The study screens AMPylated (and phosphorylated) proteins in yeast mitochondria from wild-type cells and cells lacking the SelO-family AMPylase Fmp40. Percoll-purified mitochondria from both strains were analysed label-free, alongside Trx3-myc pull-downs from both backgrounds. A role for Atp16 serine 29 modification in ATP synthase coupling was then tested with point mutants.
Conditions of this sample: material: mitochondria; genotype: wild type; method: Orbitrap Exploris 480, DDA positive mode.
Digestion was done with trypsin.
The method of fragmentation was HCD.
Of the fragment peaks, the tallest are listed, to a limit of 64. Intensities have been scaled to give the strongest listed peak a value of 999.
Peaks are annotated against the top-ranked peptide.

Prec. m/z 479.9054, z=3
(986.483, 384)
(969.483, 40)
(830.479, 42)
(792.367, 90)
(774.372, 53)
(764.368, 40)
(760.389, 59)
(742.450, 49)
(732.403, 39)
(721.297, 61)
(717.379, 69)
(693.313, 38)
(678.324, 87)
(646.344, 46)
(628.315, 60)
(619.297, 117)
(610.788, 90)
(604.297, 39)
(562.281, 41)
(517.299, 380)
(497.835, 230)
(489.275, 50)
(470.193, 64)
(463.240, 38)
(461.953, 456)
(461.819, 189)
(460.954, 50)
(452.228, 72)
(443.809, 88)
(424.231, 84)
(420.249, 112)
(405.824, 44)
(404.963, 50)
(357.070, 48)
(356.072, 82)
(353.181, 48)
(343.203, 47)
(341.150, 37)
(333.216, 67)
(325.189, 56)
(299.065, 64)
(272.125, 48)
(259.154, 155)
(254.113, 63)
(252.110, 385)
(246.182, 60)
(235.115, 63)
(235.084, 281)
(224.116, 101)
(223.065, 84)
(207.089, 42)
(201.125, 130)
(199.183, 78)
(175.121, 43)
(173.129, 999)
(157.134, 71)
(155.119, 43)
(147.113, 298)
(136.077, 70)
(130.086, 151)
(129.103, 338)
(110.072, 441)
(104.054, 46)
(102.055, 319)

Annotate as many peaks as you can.
a2 173.129
Imm-H 110.072
internal NH 252.110
y9 986.483
y5 517.299
y1-H2O 129.103
Imm-E 102.055
y1 147.113
y5++ 259.154
y1-NH3 130.086
b2 201.125
y11++ 619.297
y4 420.249
internal NH-CO 224.116
b7 792.367
y11-NH3++ 610.788
b6 678.324
a4 424.231
b4 452.228
y3 333.216
internal PENE 470.193
internal PSS-H2O 254.113
y2 246.182
y7 760.389
internal PSS 272.125
y6 646.344
y10++ 562.281
a7 764.368
internal PEN 341.150

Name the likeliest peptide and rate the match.
  SLNHPENEPSSVK (confidence 99%)

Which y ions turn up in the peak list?
y1, y2, y3, y4, y5, y6, y7, y9, y10 and y11.